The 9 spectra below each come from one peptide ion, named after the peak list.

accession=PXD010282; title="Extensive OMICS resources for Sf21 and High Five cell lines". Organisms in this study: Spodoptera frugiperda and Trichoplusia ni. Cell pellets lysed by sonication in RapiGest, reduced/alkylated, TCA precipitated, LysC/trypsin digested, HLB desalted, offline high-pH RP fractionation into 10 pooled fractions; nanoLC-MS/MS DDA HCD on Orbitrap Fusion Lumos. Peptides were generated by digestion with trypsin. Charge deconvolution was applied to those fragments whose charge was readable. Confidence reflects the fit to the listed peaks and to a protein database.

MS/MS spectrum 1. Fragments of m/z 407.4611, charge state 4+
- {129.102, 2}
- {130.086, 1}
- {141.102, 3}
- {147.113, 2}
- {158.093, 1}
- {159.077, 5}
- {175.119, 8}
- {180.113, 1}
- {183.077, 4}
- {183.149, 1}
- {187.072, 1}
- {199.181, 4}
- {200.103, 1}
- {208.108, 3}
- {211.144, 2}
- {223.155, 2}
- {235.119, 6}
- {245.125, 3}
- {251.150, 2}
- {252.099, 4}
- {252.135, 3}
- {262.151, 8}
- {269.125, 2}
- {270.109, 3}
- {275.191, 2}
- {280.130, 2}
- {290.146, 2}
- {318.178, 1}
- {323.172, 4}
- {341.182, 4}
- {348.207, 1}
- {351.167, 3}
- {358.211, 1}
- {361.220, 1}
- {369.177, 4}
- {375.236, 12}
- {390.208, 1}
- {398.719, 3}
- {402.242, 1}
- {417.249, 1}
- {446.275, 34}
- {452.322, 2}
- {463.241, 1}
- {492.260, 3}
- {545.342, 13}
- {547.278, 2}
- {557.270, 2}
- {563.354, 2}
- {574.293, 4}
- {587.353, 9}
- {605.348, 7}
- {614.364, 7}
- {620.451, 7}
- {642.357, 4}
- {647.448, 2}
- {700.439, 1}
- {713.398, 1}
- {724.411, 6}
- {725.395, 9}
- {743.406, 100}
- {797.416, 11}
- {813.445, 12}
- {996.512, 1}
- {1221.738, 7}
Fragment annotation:
147.113 y1 +K
463.241 y8^2+
996.512 y9 +A
187.072 b2 +DA
129.102 y1-H2O
130.086 y1-NH3
159.077 a2
Sequence: DAPHLPADDAQHLVK
Probability correct: 0.90
Also possible: none in contention
Chemical formula: C71H111N21O23
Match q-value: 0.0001
Precursor neutral mass: 1625.815 Da

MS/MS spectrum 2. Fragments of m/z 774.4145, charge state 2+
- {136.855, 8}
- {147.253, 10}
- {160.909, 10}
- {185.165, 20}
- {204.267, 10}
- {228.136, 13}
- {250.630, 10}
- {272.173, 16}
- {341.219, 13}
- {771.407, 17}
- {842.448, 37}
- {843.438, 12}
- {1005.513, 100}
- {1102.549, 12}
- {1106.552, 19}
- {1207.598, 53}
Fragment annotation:
272.173 y2 +PR
771.407 y7
842.448 y8 +A
1005.513 y9 +Y
1207.598 y11 +TT
341.219 b3 +IVQ
1106.552 b10
185.165 a2
228.136 internal VQ
Sequence: IVQTTYANSQGIPR
Probability correct: 0.90
Also possible: none in contention
Chemical formula: C67H110N20O22
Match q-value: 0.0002
Precursor neutral mass: 1546.814 Da

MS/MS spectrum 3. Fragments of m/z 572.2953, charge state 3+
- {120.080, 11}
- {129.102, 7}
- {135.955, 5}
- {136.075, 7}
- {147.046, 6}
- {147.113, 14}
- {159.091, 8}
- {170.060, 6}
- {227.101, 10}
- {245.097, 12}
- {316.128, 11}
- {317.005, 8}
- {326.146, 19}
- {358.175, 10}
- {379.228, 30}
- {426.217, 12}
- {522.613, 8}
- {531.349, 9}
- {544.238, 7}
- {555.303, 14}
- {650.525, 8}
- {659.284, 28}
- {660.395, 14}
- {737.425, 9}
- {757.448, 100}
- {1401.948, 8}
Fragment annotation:
147.113 y1 +K
531.349 y5
660.395 y6 +E
757.448 y7 +P
379.228 y7^2+
316.128 b2 +WE
659.284 b5 +VPM(ox)
129.102 y1-H2O
227.101 internal EP
245.097 internal PM(ox)
159.091 imm(W)
Sequence: WEVPM(ox)LGEPELASLK
Probability correct: 0.90
Also possible: none in contention
Chemical formula: C78H123N17O24S
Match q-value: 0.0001
Precursor neutral mass: 1713.864 Da

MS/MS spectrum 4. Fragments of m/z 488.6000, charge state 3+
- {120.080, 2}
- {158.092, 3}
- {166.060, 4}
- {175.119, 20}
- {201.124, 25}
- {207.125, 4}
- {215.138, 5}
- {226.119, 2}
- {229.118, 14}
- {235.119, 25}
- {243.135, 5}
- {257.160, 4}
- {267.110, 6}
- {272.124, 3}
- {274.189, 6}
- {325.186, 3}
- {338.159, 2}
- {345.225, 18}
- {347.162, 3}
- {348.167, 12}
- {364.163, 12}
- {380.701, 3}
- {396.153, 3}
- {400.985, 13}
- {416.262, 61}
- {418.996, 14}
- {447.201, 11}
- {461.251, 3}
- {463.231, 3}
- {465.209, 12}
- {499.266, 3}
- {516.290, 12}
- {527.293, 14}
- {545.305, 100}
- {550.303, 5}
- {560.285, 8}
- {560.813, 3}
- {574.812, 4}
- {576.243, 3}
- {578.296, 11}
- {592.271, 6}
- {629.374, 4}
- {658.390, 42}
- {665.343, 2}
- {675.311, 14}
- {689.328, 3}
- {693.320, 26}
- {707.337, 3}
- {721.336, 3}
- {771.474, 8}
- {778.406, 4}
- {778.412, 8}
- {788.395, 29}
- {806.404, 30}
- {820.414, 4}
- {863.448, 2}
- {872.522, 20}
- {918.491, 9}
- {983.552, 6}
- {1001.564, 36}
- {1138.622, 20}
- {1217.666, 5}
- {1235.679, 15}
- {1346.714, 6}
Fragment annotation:
175.119 y1 +R
274.189 y2 +V
345.225 y3 +A
416.262 y4 +A
545.305 y5 +E
658.390 y6 +I
771.474 y7 +I
872.522 y8 +T
1001.564 y9 +E
1138.622 y10 +H
1235.679 y11 +P
229.118 b2 +VE
463.231 b4 +PH
592.271 b5 +E
693.320 b6 +T
347.162 b6^2+
806.404 b7 +I
560.285 b10^2+ +IEA
158.092 y1-NH3
257.160 y2-NH3
527.293 y5-H2O
983.552 y9-H2O
560.813 y10-H2O^2+
1217.666 y11-H2O
1346.714 y12-H2O
675.311 b6-H2O
338.159 b6-H2O^2+
788.395 b7-H2O
201.124 a2
778.412 a7
207.125 internal PH-CO
215.138 internal TI
235.119 internal PH
243.135 internal IE
267.110 internal HE
272.124 internal EAA
364.163 internal EPH
465.209 internal PHET
578.296 internal PHETI
Sequence: VEPHETIIEAAVR
Probability correct: 0.99
Also possible: none in contention
Chemical formula: C64H106N18O21
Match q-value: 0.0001
Precursor neutral mass: 1462.778 Da

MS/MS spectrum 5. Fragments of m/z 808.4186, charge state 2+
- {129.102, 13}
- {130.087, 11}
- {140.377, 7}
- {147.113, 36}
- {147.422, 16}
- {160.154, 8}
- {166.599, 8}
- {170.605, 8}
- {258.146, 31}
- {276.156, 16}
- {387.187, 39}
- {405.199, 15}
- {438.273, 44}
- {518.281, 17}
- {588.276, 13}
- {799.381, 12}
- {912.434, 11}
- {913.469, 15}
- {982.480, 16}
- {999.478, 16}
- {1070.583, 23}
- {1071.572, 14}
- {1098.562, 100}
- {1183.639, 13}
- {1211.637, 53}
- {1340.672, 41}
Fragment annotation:
147.113 y1 +K
276.156 y2 +E
405.199 y3 +E
518.281 y4 +I
588.276 b5
799.381 b7 +PN
999.478 b9 +LS
1098.562 b10 +V
1211.637 b11 +I
1340.672 b12 +E
129.102 y1-H2O
130.087 y1-NH3
258.146 y2-H2O
387.187 y3-H2O
1183.639 a11
Sequence: SRDQTPNLSVIEEK
Probability correct: 0.99
Also possible: none in contention
Chemical formula: C67H114N20O26
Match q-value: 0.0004
Precursor neutral mass: 1614.823 Da

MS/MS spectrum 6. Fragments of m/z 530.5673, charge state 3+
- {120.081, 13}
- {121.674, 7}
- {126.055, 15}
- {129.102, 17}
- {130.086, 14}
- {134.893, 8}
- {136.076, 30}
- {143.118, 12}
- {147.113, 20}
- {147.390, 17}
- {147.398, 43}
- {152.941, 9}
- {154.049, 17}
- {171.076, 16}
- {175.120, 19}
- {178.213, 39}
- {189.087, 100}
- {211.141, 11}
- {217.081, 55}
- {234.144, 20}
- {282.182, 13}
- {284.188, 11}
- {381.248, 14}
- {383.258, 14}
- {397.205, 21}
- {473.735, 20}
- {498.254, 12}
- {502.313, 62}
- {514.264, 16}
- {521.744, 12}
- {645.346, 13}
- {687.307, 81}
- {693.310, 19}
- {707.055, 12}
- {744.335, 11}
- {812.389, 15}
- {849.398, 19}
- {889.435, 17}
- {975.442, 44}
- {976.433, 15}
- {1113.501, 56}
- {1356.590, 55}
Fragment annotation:
147.113 y1 +K
234.144 y2 +S
397.205 y3 +Y
498.254 y4 +T
975.442 y8
687.307 y11^2+ +FNH
217.081 b2 +SE
129.102 y1-H2O
130.086 y1-NH3
1356.590 y11-NH3
189.087 a2
120.081 imm(F)
136.076 imm(Y)
Sequence: SEFNHYEGQTYSK
Probability correct: 0.99
Also possible: none in contention
Chemical formula: C70H96N18O25
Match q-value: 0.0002
Precursor neutral mass: 1588.680 Da

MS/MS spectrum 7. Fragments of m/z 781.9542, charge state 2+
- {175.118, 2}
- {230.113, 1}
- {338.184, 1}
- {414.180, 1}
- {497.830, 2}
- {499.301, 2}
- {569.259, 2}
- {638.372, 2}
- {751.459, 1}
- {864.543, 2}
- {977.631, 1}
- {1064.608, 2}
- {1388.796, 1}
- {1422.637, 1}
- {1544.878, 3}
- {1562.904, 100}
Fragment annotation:
175.118 y1 +R
499.301 y4 +PVQ
497.830 y8^2+
569.259 b5
1064.608 b9
1388.796 b12 +PVQ
638.372 y5-NH3
751.459 y6-NH3
864.543 y7-NH3
977.631 y8-NH3
1562.904 parent
Sequence: (pyro)-QSLQELLIRPVQR
Probability correct: 0.90
Also possible: none in contention
Chemical formula: C69H119N21O20
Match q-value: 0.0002
Precursor neutral mass: 1561.894 Da

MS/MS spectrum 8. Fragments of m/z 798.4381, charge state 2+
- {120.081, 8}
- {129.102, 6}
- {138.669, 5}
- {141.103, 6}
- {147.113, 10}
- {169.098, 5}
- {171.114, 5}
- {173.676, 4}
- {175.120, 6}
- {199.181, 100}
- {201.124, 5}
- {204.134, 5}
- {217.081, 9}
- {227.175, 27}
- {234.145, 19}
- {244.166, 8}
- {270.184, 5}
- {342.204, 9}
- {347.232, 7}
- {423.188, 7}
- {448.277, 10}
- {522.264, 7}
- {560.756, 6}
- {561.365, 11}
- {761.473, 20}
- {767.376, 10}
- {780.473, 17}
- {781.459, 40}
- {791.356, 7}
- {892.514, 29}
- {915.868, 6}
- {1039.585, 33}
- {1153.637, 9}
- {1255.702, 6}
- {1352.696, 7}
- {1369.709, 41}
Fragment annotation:
147.113 y1 +K
234.145 y2 +S
347.232 y3 +I
448.277 y4 +T
561.365 y5 +L
761.473 y7 +SL
892.514 y8 +M
1039.585 y9 +F
1153.637 y10 +N
1369.709 y12 +DT
227.175 b2 +LI
342.204 b3 +D
129.102 y1-H2O
1352.696 y12-NH3
199.181 a2
201.124 internal SL
217.081 internal DT
120.081 imm(F)
Sequence: LIDTNFMSLLTISK
Probability correct: 0.99
Also possible: none in contention
Chemical formula: C72H122N16O22S
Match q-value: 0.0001
Precursor neutral mass: 1594.862 Da

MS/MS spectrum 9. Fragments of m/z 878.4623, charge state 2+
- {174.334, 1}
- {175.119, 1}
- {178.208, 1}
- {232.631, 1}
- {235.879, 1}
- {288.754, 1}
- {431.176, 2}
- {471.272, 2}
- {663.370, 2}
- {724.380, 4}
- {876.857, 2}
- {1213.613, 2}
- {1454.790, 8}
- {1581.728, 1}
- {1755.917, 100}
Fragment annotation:
175.119 y1 +R
471.272 y4 +PAQ
663.370 y12^2+
1454.790 y13 +E
431.176 b4
724.380 y7-NH3
1755.917 parent
Sequence: SVDEIQVMLGGRPAQR
Probability correct: 0.90
Also possible: none in contention
Chemical formula: C73H126N24O24S
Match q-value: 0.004
Precursor neutral mass: 1754.910 Da